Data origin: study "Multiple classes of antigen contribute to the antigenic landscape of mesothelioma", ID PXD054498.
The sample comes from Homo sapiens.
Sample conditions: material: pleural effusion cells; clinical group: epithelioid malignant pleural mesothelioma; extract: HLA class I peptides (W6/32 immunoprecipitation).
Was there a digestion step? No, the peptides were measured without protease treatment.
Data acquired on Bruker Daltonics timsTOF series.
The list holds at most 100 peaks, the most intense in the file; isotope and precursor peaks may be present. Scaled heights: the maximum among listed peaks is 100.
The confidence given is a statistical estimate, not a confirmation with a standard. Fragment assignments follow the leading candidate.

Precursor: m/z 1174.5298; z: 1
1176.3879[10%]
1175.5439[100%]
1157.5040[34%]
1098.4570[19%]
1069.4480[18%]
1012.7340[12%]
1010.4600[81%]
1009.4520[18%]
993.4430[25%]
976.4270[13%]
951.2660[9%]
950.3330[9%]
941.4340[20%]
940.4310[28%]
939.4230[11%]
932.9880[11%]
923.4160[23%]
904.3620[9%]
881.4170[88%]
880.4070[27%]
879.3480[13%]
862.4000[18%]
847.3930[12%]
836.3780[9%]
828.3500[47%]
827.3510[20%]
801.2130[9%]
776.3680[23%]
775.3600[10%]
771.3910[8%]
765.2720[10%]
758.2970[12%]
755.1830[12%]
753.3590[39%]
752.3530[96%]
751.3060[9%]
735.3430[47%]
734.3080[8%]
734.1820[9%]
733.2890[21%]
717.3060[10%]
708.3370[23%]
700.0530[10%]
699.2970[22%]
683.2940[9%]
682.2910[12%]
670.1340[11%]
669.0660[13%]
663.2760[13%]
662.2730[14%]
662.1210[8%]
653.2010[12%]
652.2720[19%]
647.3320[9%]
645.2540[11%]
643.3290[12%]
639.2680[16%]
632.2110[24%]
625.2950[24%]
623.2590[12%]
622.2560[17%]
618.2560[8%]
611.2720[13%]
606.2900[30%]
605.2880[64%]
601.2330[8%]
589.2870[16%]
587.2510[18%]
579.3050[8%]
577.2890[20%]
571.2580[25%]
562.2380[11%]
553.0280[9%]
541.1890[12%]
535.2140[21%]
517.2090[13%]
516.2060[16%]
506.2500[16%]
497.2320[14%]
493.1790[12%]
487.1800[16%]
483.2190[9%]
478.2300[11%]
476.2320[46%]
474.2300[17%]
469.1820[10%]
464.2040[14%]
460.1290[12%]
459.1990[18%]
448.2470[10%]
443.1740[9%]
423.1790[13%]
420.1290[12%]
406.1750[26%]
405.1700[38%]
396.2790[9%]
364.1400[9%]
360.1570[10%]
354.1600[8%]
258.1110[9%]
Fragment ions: y3-H2O (405.1700), y3 (423.1790), a5 (577.2890), b5 (605.2880), b5 isotope (606.2900), y5 (699.2970), b6-NH3 (735.3430), b6 (752.3530), b6 isotope (753.3590), y6 (827.3510), b7-H2O (862.4000), b7 (880.4070), y7-NH3 (923.4160), y7 (940.4310), y7 isotope (941.4340), b8 (1009.4520), prec-NH3 (1157.5040)
Rank 1: AYIQEFQEF (prob. 99%)
PTMs: none; Formula: C56H75N11O17; Matched intensity: 29%; Cleavages seen: 7 of 8; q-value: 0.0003; Source protein: Olfactomedin-like protein 1 (OLFML1, Q6UWY5); Protein positions: 55-63; Taxon: Homo sapiens; Precursor neutral mass: 1173.523 Da